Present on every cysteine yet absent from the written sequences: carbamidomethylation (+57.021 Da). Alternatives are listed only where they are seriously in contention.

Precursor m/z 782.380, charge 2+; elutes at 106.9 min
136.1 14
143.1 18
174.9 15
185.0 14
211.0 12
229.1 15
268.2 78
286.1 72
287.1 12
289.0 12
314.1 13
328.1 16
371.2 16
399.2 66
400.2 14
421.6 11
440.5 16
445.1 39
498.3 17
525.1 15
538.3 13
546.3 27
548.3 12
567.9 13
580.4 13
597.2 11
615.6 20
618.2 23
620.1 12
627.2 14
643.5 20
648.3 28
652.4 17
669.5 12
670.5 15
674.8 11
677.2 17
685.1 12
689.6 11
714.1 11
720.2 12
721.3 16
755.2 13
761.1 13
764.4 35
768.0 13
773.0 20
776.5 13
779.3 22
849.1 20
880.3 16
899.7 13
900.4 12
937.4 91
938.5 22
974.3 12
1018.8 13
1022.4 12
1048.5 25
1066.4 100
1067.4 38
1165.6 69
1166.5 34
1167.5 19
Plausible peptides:
1. [Formyl]-ISGLVEGTMYYFR, 0.85
2. other, 0.15
Formula: C72H106N16O21S
Monoisotopic mass: 1562.7439 Da
Matched intensity: 51%
Bond coverage: 8 of 12
Neutral mass: 1562.745 Da
Order not shown by the fragments: I1-S2, Y10-R13
Peak assignments: 136.1 immonium Y | 211.0 b2-H2O | 229.1 b2 | 268.2 b3-H2O | 286.1 b3 | 371.2 a4 | 399.2 b4 | 400.2 b4 iso1 | 498.3 b5 | 627.2 b6 | 648.3 y4 | 779.3 y5 | 880.3 y6 | 937.4 y7 | 938.5 y7 iso1 | 1066.4 y8 | 1067.4 y8 iso1 | 1165.6 y9 | 1166.5 y9 iso1

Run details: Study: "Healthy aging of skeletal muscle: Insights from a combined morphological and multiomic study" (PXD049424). This sample is of Homo sapiens origin. Experimental condition: material: skeletal muscle biopsy; clinical group: healthy (no neuromuscular disorder); extract: whole tissue protein lysate, tryptic digest. Protease: trypsin. Acquisition details: instrument Orbitrap Fusion Lumos, fragmentation HCD. Fragments were measured at unit resolution, so match them within 0.5 m/z.